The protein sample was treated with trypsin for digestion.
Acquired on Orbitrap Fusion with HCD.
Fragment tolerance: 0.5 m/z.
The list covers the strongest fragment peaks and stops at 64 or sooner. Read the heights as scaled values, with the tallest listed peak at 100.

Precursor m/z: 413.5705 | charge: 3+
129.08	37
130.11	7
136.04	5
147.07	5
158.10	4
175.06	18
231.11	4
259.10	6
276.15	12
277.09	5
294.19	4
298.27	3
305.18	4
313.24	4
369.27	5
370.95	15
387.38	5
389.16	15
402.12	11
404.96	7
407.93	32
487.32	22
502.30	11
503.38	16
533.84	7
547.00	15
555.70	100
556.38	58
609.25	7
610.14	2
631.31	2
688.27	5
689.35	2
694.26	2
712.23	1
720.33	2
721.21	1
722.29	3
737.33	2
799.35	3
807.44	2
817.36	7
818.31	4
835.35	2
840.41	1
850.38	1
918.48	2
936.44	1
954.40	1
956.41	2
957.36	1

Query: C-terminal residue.
Residue: arginine (R).

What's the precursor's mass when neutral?
(m/z − 1.00728) × 3 = 1237.690 Da.

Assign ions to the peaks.
y1	175.06
y2	276.15
y3	389.16
y4	502.30
y5	631.31
y6	688.27
y7	817.36
y8²⁺	487.32
y9²⁺	555.70
y9³⁺	370.95
b6	737.33
b6²⁺	369.27
b7	850.38
y1-NH3	158.10
y2-NH3	259.10
y7-H2O	799.35
y9-H2O²⁺	547.00
b6-NH3	720.33
parent-H2O³⁺	407.93
y6+i	689.35
y7+i	818.31

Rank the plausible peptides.
KHREGELITR, near certain

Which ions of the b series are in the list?
b6 and b7.

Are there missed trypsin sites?
The enzyme failed to cut after K1 and R3, giving a count of 2.

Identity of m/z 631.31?
At m/z 631.31 the ion is y5, which denotes the last 5 residues (ELITR), charge 1+.